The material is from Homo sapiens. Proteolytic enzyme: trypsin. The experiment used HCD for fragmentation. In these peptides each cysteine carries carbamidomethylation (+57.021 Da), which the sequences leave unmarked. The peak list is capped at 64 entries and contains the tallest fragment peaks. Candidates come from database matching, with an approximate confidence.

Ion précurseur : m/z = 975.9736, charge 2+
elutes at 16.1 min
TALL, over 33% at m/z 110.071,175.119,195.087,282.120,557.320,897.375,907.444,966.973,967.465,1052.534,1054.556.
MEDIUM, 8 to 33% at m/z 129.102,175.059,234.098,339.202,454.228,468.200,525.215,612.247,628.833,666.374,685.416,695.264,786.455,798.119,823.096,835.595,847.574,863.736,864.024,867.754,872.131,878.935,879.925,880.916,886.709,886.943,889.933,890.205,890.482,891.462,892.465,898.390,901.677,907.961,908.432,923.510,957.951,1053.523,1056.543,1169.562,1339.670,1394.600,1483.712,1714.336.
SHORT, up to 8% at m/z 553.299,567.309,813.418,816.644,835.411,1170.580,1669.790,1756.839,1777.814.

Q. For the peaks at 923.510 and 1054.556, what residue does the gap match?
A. Between the peaks lies a gap of 131.046, matching methionine (M), for which the residue mass is 131.040.

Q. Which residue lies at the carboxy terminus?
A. R (arginine).

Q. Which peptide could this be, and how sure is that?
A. HGSWGSGLDMHTKPWVR
Match probability: 0.99

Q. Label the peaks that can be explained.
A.
557.320	y4
967.465	prec-NH3++
195.087	b2
110.071	immonium H
966.973	prec-H2O++
175.119	y1
1054.556	y8
907.444	y16++
282.120	b3
897.375	b9
878.935	y15++
685.416	y5
1483.712	y13
1394.600	b13
786.455	y6
923.510	y7
879.925	b16-H2O++
1339.670	y11
1169.562	y9
525.215	b5
468.200	b4
612.247	b6
835.411	y14++
1669.790	y14
1756.839	y15

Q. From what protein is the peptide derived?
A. Betaine--homocysteine S-methyltransferase 1 (BHMT, Q93088), residues 328 to 344.

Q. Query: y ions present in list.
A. y1, y4, y5, y6, y7, y8, y9, y11, y13, y14, y15 and y16.